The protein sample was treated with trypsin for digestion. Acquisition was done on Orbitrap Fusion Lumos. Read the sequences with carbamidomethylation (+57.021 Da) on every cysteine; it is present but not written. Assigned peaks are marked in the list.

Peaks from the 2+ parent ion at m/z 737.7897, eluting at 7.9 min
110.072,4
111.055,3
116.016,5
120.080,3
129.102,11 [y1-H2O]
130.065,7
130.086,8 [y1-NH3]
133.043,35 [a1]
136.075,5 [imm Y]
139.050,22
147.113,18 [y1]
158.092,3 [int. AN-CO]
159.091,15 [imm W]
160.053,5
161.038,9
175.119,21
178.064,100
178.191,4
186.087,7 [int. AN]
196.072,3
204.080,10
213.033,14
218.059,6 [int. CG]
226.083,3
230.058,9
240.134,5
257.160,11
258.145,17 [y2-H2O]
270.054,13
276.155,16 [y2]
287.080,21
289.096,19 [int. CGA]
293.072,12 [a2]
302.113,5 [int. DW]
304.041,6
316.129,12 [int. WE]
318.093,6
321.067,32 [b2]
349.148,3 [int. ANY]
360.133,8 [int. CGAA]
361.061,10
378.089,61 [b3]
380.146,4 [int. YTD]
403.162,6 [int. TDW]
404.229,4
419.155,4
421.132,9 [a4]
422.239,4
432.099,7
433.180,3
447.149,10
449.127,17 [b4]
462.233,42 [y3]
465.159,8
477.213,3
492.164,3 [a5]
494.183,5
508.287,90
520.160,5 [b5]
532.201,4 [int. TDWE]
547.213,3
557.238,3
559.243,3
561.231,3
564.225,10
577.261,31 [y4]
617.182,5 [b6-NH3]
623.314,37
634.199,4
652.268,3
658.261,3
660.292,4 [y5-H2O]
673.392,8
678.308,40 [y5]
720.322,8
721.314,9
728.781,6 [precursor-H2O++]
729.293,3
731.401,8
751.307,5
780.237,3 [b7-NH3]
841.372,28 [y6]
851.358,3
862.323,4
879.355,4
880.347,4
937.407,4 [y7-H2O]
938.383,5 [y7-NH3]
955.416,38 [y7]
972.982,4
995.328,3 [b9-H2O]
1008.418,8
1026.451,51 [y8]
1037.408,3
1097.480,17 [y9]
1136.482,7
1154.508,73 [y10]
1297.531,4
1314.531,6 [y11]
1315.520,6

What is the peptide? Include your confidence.
CCGAANYTDWEK
Assignment confidence: 0.99